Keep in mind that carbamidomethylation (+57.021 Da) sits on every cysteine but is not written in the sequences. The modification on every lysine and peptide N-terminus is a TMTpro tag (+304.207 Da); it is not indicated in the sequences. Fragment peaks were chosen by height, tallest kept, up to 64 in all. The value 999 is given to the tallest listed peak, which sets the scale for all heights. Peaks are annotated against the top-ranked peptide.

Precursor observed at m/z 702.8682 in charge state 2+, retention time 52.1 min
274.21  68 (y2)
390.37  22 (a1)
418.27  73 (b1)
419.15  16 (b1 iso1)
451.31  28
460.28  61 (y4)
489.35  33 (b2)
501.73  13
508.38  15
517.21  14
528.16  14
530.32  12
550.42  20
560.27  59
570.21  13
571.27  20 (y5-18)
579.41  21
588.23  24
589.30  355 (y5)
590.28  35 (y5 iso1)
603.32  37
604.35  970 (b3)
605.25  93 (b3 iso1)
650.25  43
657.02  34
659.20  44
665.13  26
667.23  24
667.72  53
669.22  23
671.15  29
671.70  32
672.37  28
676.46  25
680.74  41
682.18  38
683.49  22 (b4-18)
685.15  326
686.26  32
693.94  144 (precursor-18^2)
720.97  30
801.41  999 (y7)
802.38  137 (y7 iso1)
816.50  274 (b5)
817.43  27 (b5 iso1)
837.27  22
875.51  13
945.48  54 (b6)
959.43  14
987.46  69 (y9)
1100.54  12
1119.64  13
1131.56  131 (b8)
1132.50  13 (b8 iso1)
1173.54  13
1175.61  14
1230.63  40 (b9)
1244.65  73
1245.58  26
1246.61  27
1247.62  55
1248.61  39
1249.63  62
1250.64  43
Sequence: LADPDEGEVR
Confidence: 99%
Modified residues: only the fixed ones
Chemical formula: C53[13C]7H98N14[15N]2O22
Calculated monoisotopic mass: 1403.7217 Da
Bonds covered: 7 of 9
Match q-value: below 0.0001
Protein match: ABC transporter ATP-binding protein (KY5_2387c, A0A291Q7C7)
Precursor neutral mass: 1403.722 Da

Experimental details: The sample is from Streptomyces formicae. The sample: material: whole-cell biomass; medium: SFM agar; time: 5 days growth. The protease used was trypsin. Instrument: Orbitrap Eclipse; fragmentation: CID. Fragment m/z values are accurate only to about 0.5.